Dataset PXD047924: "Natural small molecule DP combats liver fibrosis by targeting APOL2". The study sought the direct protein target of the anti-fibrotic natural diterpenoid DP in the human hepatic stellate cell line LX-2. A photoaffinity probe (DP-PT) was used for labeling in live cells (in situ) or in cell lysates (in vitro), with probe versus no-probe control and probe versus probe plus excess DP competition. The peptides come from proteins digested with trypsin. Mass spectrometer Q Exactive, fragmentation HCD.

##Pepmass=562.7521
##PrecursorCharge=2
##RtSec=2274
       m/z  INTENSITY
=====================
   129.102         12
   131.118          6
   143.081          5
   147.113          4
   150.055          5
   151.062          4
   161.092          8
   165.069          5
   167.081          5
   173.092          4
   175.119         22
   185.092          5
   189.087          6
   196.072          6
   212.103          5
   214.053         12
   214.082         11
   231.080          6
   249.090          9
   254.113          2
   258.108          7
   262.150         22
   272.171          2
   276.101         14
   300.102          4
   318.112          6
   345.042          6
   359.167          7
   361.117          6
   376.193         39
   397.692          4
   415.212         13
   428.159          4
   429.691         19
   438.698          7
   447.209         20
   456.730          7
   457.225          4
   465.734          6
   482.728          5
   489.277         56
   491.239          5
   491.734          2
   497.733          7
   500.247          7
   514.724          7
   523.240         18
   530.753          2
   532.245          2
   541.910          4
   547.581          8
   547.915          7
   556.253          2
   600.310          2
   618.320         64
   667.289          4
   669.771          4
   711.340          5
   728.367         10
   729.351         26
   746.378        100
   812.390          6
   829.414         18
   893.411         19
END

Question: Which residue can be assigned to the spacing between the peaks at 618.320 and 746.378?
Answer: The spacing of 128.058 matches glutamine (Q), whose residue mass is 128.059.

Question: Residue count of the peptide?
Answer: 9 residues long.

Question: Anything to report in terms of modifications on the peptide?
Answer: Reportable modification: yes; carbamylation on the N-terminus and oxidation on M3.

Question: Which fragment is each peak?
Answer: y(1) (175.119) | b(2)-H2O (214.082) | internal-TM(ox)-H2O (231.080) | internal-TM(ox) (249.090) | internal-QE (258.108) | y(2) (262.150) | internal-M(ox)Q (276.101) | y(3)-NH3 (359.167) | b(3)-H2O (361.117) | y(3) (376.193) | y(7)-CH4SO++ (415.212) | y(7)-NH3++ (438.698) | y(7)++ (447.209) | y(8)-CH4SO++ (465.734) | y(4) (489.277) | y(8)++ (497.733) | precursor-CH4SO++ (530.753) | y(5)-H2O (600.310) | y(5) (618.320) | y(6)-H2O (728.367) | y(6)-NH3 (729.351) | y(6) (746.378) | y(7)-CH4SO (829.414) | y(7) (893.411)

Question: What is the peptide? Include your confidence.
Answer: (carb)-STM(ox)QELNSR [probable, 90%]

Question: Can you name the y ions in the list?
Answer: y1, y2, y3, y4, y5, y6, y7 and y8.

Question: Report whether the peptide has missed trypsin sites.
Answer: Missed cleavages: none.